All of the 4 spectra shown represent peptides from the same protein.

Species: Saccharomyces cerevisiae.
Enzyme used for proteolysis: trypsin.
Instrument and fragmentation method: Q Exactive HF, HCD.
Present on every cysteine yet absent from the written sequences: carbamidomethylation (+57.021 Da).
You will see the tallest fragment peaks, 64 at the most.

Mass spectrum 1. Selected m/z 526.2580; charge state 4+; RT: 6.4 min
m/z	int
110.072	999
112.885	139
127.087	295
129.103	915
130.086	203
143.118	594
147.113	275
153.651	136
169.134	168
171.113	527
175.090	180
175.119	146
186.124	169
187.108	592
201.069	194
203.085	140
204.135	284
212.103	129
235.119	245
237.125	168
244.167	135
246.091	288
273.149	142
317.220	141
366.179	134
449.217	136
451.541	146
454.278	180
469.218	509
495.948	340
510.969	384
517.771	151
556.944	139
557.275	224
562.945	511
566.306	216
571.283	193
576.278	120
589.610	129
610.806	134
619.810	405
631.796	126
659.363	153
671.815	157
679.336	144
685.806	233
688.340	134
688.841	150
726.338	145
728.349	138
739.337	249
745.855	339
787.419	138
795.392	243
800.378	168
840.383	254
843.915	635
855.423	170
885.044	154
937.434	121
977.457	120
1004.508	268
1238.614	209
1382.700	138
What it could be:
1. VAMNPVDHPHGGGNHQHIGK (high)
Assignments:
mz,ion
147.11,y1
204.14,y2
317.22,y3
454.28,y4
1004.51,y10
571.28,y11²⁺
1238.61,y12
619.81,y12²⁺
688.34,y13²⁺
745.86,y14²⁺
795.39,y15²⁺
843.92,y16²⁺
562.95,y16³⁺
171.11,b2
129.10,y1-H2O
130.09,y1-NH3
186.12,y2-H2O
187.11,y2-NH3
143.12,a2
175.09,int(AM-CO)
203.09,int(AM)
212.10,int(NP)
235.12,int(HP)
246.09,int(MN)
449.22,int(PVDH)
110.07,imm(H)
688.84,y13²⁺ iso1

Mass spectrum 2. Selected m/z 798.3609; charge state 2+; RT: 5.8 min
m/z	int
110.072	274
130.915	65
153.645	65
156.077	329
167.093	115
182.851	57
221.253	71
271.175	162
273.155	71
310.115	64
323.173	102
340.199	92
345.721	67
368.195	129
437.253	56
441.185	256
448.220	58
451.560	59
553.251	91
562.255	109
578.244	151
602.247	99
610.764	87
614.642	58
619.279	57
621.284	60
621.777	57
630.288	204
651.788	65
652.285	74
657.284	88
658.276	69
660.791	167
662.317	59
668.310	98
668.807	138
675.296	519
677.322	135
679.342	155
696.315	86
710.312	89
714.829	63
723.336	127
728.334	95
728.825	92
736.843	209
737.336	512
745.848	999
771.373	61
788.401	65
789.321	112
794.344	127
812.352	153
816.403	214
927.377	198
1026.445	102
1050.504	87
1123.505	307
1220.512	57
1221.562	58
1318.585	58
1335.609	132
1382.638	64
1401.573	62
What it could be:
1. GVAMNPVDHPHGGGNH (high)
Assignments:
mz,ion
156.08,y1
441.19,y5
578.24,y6
675.30,y7
812.35,y8
927.38,y9
1026.45,y10
1123.51,y11
562.26,y11²⁺
619.28,y12²⁺
310.12,y3-NH3
658.28,y7-NH3
1220.51,y12-NH3
610.76,y12-NH3²⁺
553.25,b6-NH3
110.07,imm(H)

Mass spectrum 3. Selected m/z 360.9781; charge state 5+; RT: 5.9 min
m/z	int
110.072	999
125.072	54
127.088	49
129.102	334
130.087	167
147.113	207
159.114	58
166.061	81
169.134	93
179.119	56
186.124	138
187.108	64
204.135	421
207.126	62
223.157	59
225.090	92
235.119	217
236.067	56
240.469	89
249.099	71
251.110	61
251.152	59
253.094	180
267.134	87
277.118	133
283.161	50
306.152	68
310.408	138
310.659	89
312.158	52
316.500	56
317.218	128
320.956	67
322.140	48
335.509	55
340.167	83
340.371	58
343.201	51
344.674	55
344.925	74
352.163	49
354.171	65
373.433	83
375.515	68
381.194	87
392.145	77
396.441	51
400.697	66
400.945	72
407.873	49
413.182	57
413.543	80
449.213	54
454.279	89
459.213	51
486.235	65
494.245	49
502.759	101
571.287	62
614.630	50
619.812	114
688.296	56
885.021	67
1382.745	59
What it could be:
1. NPVDHPHGGGNHQHIGK (high)
Assignments:
mz,ion
147.11,y1
204.14,y2
317.22,y3
159.11,y3²⁺
454.28,y4
240.47,y6³⁺
316.50,y9³⁺
502.76,y10²⁺
335.51,y10³⁺
571.29,y11²⁺
381.19,y11³⁺
619.81,y12²⁺
413.54,y12³⁺
129.10,y1-H2O
130.09,y1-NH3
186.12,y2-H2O
187.11,y2-NH3
283.16,y5-NH3²⁺
494.25,y10-NH3²⁺
322.14,b6-NH3²⁺
207.13,int(HP-CO)
223.16,int(HI-CO)
235.12,int(HP)
251.15,int(HI)
253.09,int(DH)
312.16,int(PVD)
352.16,int(VDH)
449.21,int(PVDH)
110.07,imm(H)

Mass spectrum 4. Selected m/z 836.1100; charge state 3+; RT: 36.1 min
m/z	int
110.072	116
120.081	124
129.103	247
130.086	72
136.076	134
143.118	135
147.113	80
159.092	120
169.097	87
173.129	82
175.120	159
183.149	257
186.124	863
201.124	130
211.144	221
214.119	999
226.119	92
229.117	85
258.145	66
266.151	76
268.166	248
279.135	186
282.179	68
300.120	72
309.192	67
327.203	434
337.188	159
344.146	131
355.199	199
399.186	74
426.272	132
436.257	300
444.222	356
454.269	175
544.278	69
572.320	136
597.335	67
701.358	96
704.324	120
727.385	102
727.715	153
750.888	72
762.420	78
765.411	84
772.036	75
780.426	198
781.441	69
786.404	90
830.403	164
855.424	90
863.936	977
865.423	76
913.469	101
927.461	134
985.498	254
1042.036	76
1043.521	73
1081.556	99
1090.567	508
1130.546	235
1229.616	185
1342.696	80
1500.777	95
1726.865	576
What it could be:
1. NVLPLGSVPEGTIVSNVEEKPGDR (high)
Assignments:
mz,ion
175.12,y1
444.22,y4
572.32,y5
701.36,y6
830.40,y7
1043.52,y9
1130.55,y10
1229.62,y11
1342.70,y12
1500.78,y14
750.89,y14²⁺
1726.87,y16
863.94,y16²⁺
913.47,y17²⁺
985.50,y19²⁺
1042.04,y20²⁺
1090.57,y21²⁺
727.39,y21³⁺
214.12,b2
327.20,b3
855.42,y16-NH3²⁺
1081.56,y21-H2O²⁺
309.19,b3-H2O
186.12,a2
183.15,int(LP-CO)
201.12,int(VE-CO)
211.14,int(LP)
229.12,int(VE)
258.15,int(EK)
268.17,int(PLG)
337.19,int(EKP-H2O)
355.20,int(EKP)
454.27,int(PLGSV)
727.72,y21³⁺ iso1

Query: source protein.
Large ribosomal subunit protein uL2B (RPL2B, P0CX46).

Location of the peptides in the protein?
NVLPLGSVPEGTIVSNVEEKPGDR (100-123), GVAMNPVDHPHGGGNH (201-216), VAMNPVDHPHGGGNHQHIGK (202-221), NPVDHPHGGGNHQHIGK (205-221).

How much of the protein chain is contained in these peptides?
Of 254 residues, they cover 45 (18%).